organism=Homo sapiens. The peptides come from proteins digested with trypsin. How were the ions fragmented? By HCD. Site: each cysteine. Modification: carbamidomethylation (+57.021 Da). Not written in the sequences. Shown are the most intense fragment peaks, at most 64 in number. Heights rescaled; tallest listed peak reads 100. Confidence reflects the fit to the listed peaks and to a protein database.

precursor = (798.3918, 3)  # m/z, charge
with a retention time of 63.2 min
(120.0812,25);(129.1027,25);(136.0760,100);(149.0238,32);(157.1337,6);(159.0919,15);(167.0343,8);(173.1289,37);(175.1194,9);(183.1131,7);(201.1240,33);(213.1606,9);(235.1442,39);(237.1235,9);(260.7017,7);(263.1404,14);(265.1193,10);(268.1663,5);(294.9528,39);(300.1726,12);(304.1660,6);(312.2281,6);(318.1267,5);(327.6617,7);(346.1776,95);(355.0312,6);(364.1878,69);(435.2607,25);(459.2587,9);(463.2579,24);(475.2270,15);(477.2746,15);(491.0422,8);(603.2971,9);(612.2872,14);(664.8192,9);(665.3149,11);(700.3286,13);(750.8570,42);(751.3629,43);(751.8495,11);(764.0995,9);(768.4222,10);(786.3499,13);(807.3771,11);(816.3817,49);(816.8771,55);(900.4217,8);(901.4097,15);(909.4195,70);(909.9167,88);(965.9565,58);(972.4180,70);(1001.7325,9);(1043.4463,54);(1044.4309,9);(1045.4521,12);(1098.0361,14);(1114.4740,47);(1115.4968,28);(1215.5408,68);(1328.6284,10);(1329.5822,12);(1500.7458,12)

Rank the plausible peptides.
VTYVLWMTALTAAGESSHGNER
Confidence: almost certain
Could also be: n/a

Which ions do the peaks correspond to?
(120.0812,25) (?);(129.1027,25) (?);(136.0760,100) (immonium Y);(149.0238,32) (?);(157.1337,6) (?);(159.0919,15) (immonium W);(167.0343,8) (?);(173.1289,37) (a2);(175.1194,9) (y1);(183.1131,7) (b2-H2O);(201.1240,33) (b2);(213.1606,9) (VL internal);(235.1442,39) (YV-CO internal);(237.1235,9) (TY-CO internal);(260.7017,7) (?);(263.1404,14) (YV internal);(265.1193,10) (TY internal);(268.1663,5) (?);(294.9528,39) (?);(300.1726,12) (LW internal);(304.1660,6) (y2);(312.2281,6) (?);(318.1267,5) (WM internal);(327.6617,7) (?);(346.1776,95) (b3-H2O);(355.0312,6) (?);(364.1878,69) (b3);(435.2607,25) (a4);(459.2587,9) (?);(463.2579,24) (b4);(475.2270,15) (y4);(477.2746,15) (TYVL internal);(491.0422,8) (?);(603.2971,9) (?);(612.2872,14) (y5);(664.8192,9) (y13++);(665.3149,11) (y13++ isotope);(700.3286,13) (y14++);(750.8570,42) (y15++);(751.3629,43) (y15++ isotope);(751.8495,11) (?);(764.0995,9) (?);(768.4222,10) (?);(786.3499,13) (y7);(807.3771,11) (y16-H2O++);(816.3817,49) (y16++);(816.8771,55) (y16++ isotope);(900.4217,8) (y17-H2O++);(901.4097,15) (?);(909.4195,70) (y17++);(909.9167,88) (y17++ isotope);(965.9565,58) (y18++);(972.4180,70) (y9);(1001.7325,9) (?);(1043.4463,54) (y10);(1044.4309,9) (?);(1045.4521,12) (?);(1098.0361,14) (?);(1114.4740,47) (?);(1115.4968,28) (?);(1215.5408,68) (y12);(1328.6284,10) (y13);(1329.5822,12) (?);(1500.7458,12) (?)

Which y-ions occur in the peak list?
y1, y2, y4, y5, y7, y9, y10, y12, y13, y14, y15, y16, y17 and y18.

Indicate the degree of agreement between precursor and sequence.
The m/z should be 798.3900 in theory, so the error is +2.3 ppm.

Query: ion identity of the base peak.
The peak at m/z 136.0760 is assigned to immonium Y, which represents the immonium ion of tyrosine.

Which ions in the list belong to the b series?
b2, b3 and b4.